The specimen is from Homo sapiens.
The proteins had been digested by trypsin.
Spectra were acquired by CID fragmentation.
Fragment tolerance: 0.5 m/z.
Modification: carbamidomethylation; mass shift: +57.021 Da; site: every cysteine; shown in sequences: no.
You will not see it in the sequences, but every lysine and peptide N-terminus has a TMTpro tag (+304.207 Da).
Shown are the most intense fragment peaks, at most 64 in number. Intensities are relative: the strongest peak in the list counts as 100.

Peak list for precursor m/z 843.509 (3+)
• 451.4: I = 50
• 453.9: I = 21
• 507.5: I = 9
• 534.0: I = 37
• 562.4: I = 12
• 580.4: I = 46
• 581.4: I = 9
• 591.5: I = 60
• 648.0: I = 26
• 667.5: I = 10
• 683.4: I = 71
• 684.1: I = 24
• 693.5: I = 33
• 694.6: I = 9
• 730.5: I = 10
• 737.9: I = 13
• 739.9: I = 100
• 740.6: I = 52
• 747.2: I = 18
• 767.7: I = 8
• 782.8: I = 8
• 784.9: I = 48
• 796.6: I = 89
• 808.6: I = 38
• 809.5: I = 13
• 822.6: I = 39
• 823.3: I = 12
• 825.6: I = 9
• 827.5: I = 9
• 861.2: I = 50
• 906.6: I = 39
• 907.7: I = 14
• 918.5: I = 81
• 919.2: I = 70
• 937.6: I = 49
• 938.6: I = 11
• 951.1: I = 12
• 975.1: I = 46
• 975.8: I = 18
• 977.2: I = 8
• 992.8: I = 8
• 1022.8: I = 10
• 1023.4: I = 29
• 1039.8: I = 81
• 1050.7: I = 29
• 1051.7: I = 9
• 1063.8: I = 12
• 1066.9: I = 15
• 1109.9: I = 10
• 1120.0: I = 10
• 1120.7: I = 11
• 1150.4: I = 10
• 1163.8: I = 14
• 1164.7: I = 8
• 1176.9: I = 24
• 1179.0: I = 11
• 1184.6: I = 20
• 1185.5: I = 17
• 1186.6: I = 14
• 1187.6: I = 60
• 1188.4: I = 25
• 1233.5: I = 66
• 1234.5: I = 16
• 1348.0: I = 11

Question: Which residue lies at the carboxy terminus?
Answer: That is lysine (K).

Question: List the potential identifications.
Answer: TKLDDLALLEDLEK (high, 99%)

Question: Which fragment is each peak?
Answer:
m/z 451.4: y(1)+
m/z 534.0: b(4)++
m/z 562.4: y(2)-H2O+
m/z 580.4: y(2)+
m/z 581.4: y(2)+ iso1
m/z 591.5: b(5)++
m/z 648.0: b(6)++
m/z 683.4: b(7)++
m/z 693.5: y(3)+
m/z 694.6: y(3)+ iso1
m/z 739.9: b(8)++
m/z 796.6: b(9)++
m/z 808.6: y(4)+
m/z 809.5: y(4)+ iso1
m/z 861.2: b(10)++
m/z 918.5: b(11)++
m/z 937.6: y(5)+
m/z 938.6: y(5)+ iso1
m/z 975.1: b(12)++
m/z 1039.8: b(13)++
m/z 1050.7: y(6)+
m/z 1051.7: y(6)+ iso1
m/z 1163.8: y(7)+
m/z 1348.0: y(9)+ or b(7)-H2O+

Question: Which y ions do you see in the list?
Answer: y1, y2, y3, y4, y5, y6 and y7.

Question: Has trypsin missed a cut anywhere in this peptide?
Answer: The count is 1, after K2.